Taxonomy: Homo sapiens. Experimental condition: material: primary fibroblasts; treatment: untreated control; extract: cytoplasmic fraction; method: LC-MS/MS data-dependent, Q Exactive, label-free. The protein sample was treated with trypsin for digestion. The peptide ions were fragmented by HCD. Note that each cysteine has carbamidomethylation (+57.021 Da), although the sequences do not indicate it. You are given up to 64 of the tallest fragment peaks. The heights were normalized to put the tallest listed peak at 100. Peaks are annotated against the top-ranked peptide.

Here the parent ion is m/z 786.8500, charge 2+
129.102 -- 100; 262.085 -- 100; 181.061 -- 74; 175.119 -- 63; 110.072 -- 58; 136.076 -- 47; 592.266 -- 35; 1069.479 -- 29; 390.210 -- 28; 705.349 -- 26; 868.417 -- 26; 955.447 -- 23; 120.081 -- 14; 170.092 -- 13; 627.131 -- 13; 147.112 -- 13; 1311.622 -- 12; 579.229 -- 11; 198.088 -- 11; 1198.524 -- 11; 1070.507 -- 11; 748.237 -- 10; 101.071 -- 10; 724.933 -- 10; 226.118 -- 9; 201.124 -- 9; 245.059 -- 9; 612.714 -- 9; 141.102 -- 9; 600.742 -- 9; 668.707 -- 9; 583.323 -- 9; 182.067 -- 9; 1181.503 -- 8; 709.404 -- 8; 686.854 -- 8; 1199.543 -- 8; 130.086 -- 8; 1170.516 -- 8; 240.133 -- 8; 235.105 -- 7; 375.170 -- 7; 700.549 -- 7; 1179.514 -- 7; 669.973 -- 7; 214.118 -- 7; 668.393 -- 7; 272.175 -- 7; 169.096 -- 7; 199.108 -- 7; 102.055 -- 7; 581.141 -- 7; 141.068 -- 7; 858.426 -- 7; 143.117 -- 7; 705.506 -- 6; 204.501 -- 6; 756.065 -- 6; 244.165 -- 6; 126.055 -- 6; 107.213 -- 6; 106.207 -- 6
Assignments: 262.085 b2, 175.119 y1, 136.076 imm. Y, 592.266 y5, 1069.479 y9, 390.210 y3, 705.349 y6, 868.417 y7, 955.447 y8, 1311.622 y11, 198.088 b2-64, 1198.524 y10, 201.124 int LS, 245.059 b2-17, 1181.503 y10-17, 375.170 b3, 102.055 imm. E
Assignment: NM(ox)IENSYLSDNTR
Conf.: 99%
Intensity explained: 44%
Cleavages seen: 9 of 12
Organism: Homo sapiens
Measured neutral mass: 1571.685 Da